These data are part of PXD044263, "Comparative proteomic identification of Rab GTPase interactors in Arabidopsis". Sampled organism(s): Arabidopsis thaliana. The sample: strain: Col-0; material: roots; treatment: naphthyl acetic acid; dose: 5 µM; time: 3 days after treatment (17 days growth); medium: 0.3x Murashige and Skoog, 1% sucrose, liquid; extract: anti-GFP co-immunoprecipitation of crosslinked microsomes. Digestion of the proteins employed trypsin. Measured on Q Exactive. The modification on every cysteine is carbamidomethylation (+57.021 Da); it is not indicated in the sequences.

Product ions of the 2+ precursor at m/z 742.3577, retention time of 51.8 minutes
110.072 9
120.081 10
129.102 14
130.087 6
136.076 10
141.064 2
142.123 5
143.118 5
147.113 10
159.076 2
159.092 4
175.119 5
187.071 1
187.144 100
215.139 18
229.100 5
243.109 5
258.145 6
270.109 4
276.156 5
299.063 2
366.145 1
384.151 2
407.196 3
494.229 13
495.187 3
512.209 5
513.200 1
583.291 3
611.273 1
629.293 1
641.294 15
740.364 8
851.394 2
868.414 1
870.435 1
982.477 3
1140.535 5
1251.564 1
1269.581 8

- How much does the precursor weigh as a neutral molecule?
  The calculation (m/z − 1.00728) × 2 returns 1482.701 Da.

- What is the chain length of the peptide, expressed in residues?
  13 amino acid residues.

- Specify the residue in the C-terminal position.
  It is lysine (K).

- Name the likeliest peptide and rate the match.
  TIEGTNQVFSMEK
Certainty: 0.99

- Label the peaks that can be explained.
  120.081 is F immonium | 129.102 is y1-H2O | 130.087 is y1-NH3 | 141.064 is GT-H2O internal | 147.113 is y1 | 159.076 is GT internal | 187.071 is EG internal | 187.144 is a2 | 215.139 is b2 | 243.109 is NQ internal | 258.145 is y2-H2O | 276.156 is y2 | 407.196 is y3 | 494.229 is y4 | 641.294 is y5 | 740.364 is y6 | 851.394 is y7-NH3 | 1140.535 is y10 | 1251.564 is y11-H2O | 1269.581 is y11

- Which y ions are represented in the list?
  y1, y2, y3, y4, y5, y6, y10 and y11.